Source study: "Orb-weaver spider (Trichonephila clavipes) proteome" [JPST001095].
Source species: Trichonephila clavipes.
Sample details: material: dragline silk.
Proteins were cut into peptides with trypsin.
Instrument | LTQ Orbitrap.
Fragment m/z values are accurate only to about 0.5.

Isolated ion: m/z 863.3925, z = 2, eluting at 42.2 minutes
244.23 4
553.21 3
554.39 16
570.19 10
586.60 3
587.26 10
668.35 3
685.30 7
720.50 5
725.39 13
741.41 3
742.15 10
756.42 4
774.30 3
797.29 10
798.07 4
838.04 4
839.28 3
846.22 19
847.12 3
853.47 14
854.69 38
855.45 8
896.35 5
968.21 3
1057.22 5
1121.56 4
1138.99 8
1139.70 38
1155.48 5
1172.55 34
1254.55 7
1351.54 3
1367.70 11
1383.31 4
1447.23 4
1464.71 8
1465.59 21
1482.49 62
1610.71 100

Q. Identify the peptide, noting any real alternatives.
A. DGNANDGNDKGNPNVPK (prob. 99%)

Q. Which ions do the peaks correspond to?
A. 1610.71 = y16; 1482.49 = b15; 1139.70 = y11; 854.69 = p-H2O++; 1172.55 = b12; 1465.59 = b15-NH3; 554.39 = y5; 853.47 = y8; 725.39 = y7; 797.29 = y16-H2O++ or y16-NH3++; 570.19 = b6-NH3; 587.26 = b6; 742.15 = b15++; 1464.71 = b15-H2O; 1254.55 = y12; 1155.48 = b12-NH3; 720.50 = y14++; 1383.31 = b14; 244.23 = y2; 1121.56 = y11-H2O; 668.35 = y6; 1351.54 = y13-NH3; 741.41 = b8-NH3

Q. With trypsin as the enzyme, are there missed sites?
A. Uncut after K10; total 1.